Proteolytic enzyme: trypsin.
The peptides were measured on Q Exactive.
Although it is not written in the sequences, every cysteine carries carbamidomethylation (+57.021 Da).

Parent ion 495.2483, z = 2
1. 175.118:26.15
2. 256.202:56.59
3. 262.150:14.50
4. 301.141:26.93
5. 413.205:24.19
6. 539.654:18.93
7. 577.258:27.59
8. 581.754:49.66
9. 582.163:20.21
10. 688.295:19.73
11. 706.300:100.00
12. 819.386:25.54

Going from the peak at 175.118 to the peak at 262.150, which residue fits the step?
A gap of 87.032 fits serine (S), residue mass 87.032.

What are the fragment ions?
175.118 (y1 +R); 262.150 (y2 +S); 577.258 (y5 +DAE); 819.386 (y7 +EL)

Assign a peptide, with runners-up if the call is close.
AVELDAESR [fairly high] or AVLEDAESR [very low]
These differ by one swap of neighbours.

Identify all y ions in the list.
y1, y2, y5 and y7.

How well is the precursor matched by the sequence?
Theoretical m/z 495.2485; mass error -0.5 ppm.

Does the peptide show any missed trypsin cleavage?
The peptide contains none.